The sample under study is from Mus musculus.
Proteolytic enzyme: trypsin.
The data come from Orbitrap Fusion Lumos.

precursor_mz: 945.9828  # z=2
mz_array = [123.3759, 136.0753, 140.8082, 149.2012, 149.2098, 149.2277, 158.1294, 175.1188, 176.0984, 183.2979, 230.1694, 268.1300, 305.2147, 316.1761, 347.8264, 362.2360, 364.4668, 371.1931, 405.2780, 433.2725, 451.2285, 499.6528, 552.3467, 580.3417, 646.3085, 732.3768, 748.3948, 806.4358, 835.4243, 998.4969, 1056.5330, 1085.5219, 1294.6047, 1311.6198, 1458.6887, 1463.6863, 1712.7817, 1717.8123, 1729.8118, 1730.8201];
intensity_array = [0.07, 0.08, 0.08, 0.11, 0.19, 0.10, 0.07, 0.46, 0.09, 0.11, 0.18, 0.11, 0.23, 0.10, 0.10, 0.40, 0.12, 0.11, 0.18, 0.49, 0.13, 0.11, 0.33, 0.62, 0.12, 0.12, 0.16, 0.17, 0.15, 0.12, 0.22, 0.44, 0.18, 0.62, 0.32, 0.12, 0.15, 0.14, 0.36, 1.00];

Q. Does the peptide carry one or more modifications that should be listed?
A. Yes. Modification(s): a TMTpro tag on the N-terminus.

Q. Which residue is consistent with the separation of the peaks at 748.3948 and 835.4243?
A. The step is 87.0295; serine (S) has residue mass 87.0320 and matches it.

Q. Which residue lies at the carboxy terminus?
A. Arginine, symbol R.

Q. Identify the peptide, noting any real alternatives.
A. (tmtpro)-GAFPESYSPTVFER (confidence 0.99)

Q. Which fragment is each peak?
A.
* 136.0753 = immonium Y
* 175.1188 = y1
* 305.2147 = tag ion
* 362.2360 = b1
* 405.2780 = a2
* 433.2725 = b2
* 451.2285 = y3
* 552.3467 = a3
* 580.3417 = b3
* 748.3948 = y6
* 806.4358 = b5
* 835.4243 = y7
* 998.4969 = y8
* 1056.5330 = b7
* 1085.5219 = y9
* 1294.6047 = y11-NH3
* 1311.6198 = y11
* 1458.6887 = y12

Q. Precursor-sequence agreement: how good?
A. The theoretical m/z is 945.9815, which gives an error of +1.4 ppm.

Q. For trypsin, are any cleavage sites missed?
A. No site was missed.

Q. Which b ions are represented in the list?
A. b1, b2, b3, b5 and b7.

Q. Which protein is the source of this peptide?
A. Rho-related GTP-binding protein RhoD (Rhod, P97348), residues 40 to 53.